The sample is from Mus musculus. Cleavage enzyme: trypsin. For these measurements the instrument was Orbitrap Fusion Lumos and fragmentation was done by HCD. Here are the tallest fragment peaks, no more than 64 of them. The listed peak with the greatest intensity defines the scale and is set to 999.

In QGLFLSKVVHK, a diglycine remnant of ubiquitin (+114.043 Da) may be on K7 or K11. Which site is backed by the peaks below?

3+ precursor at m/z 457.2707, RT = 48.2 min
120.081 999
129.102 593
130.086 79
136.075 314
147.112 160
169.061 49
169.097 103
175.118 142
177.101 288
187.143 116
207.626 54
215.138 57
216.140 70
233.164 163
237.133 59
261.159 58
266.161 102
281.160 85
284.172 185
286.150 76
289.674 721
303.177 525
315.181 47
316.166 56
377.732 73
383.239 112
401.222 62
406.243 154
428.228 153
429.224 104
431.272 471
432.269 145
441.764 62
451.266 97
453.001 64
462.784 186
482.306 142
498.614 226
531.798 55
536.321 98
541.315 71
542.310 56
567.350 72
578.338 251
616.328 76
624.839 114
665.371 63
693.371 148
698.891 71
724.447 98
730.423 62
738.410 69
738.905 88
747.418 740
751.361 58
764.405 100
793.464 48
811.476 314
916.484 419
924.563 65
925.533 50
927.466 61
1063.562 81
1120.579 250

y1 at 147.112, y2 at 284.172 and y4 at 482.306 will fit K7 but will not fit K11. It sits on K7: QGLFLSK(+114.04)VVHK.

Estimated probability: 0.99
What each peak is: immonium F = 120.081 | y1-H2O = 129.102 | y1-NH3 = 130.086 | y1 = 147.112 | b2-NH3 = 169.061 | y2-H2O = 266.161 | b3-H2O = 281.160 | y2 = 284.172 | y3 = 383.239 | y6^2 = 406.243 | b4-H2O = 428.228 | p-H2O^3 = 451.266 | y7^2 = 462.784 | y4 = 482.306 | y8^2 = 536.321 | b5-H2O = 541.315 | y5 = 724.447 | y6-H2O = 793.464 | y6 = 811.476 | y7 = 924.563
Likely co-fragmented peptide: KGFPSRILYADFKQR (4+, m/z 457.26): y1 = 175.118 | y2 = 303.177 | y3 = 431.272 | y4 = 578.338 | y5 = 693.371 | y6 = 764.405 | y7 = 927.466